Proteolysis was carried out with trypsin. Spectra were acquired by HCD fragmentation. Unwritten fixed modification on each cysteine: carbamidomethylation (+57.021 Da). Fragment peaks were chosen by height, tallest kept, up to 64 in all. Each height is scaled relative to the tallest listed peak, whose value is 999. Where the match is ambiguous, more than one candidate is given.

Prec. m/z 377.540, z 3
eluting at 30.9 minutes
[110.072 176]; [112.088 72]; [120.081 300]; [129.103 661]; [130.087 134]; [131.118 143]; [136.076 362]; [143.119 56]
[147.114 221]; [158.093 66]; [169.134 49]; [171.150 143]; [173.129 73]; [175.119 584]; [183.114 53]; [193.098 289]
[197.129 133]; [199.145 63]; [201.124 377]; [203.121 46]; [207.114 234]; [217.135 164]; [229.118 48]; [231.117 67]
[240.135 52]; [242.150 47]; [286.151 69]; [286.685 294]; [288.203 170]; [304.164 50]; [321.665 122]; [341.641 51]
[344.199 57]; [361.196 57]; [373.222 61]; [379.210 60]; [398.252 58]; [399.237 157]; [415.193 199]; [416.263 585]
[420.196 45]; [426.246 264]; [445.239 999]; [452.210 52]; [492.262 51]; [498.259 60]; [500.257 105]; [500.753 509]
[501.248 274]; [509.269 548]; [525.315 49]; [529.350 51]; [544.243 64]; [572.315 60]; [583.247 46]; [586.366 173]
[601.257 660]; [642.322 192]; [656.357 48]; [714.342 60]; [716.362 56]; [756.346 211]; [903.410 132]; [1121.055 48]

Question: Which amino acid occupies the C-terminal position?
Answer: Arginine, i.e. R.

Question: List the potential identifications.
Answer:
* IQAMN(deam)RLQR [high]

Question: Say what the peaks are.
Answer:
y1 175.119
y3 416.263
y4²⁺ 286.685
y5²⁺ 344.199
y7²⁺ 445.239
y8²⁺ 509.269
b2 242.150
y1-NH3 158.093
y2-NH3 286.151
y3-H2O 398.252
y3-NH3 399.237
y8-NH3²⁺ 500.753
imm(R-NH3) 112.088
Probable co-eluting peptide: REEEGLQLR (3+, m/z 377.20): y2 288.203, b3 415.193, y4 529.350, y5 586.366, b5 601.257, b6 714.342